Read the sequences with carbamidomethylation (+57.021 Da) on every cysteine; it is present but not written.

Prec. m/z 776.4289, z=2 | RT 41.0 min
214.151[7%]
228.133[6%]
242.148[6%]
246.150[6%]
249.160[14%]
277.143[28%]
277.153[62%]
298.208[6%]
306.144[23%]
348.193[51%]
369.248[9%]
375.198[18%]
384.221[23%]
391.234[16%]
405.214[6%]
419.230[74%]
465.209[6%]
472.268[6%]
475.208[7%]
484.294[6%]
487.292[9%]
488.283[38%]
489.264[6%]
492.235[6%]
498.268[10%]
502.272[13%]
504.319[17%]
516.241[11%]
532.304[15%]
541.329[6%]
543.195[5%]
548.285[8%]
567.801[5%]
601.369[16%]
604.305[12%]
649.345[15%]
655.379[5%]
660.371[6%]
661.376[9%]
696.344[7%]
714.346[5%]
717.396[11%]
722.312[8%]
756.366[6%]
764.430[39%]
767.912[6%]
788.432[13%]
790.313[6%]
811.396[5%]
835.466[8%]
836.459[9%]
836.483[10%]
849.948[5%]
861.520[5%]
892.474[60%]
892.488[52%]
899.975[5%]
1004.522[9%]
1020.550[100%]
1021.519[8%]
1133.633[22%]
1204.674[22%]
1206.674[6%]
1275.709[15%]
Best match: IYAALQGAYLLEAR 99%
Monoisotopic mass: 1550.8457 Da
Error: -1.6 ppm
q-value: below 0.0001
Species: Caulobacter vibrioides
Precursor neutral mass: 1550.843 Da
Stretches of unproven order: I1-Y2, E12-R14
Ion assignments: [(242.148, "int(LQ)"), (249.160, "a2"), (277.153, "b2"), (306.144, "int(YAA)"), (348.193, "b3"), (375.198, "y3"), (391.234, "a4"), (405.214, "int(GAYL)"), (419.230, "b4"), (488.283, "y4"), (502.272, "y9-NH3²⁺"), (601.369, "y5"), (660.371, "b6"), (717.396, "b7"), (764.430, "y6"), (767.912, "parent-NH3²⁺"), (788.432, "b8"), (835.466, "y7"), (892.488, "y8"), (1020.550, "y9"), (1133.633, "y10"), (1204.674, "y11"), (1275.709, "y12")]

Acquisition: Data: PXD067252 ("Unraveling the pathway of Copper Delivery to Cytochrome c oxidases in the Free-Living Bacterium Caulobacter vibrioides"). Sampled organism(s): Caulobacter vibrioides NA1000. Experimental condition: strain: NA1000; material: whole cells. Digestion was done with trypsin. Acquired on timsTOF Pro.